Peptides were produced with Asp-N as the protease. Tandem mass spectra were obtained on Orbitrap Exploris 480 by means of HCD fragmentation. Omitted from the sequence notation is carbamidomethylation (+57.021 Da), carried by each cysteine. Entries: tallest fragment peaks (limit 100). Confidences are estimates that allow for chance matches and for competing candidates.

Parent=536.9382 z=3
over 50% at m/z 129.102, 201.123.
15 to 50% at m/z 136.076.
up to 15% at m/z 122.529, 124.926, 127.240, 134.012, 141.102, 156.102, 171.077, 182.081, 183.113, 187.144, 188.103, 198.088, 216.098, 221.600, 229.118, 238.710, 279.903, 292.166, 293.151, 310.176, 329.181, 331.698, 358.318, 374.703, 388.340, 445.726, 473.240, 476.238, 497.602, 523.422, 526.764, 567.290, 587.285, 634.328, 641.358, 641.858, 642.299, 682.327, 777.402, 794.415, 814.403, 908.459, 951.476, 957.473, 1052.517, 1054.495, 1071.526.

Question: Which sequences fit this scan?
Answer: DINTLTHNINYKY
How sure: 99%

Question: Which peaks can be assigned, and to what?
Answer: a2 = 201.123 | immonium Y = 136.076 | y2 = 310.176 | b2 = 229.118 | int. NT = 216.098 | y2-18 = 292.166 | int. NT-28 = 188.103 | y8 = 1052.517 | y8^2+ = 526.764 | int. NT-18 = 198.088 | y7 = 951.476 | y3 = 473.240 | y7^2+ = 476.238 | y2-17 = 293.151 | int. INT = 329.181 | y4 = 587.285 | y1 = 182.081 | y6 = 814.403

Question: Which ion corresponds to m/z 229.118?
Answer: Peak at m/z 229.118, assigned b2: the first 2 residues (DI), charge 1+.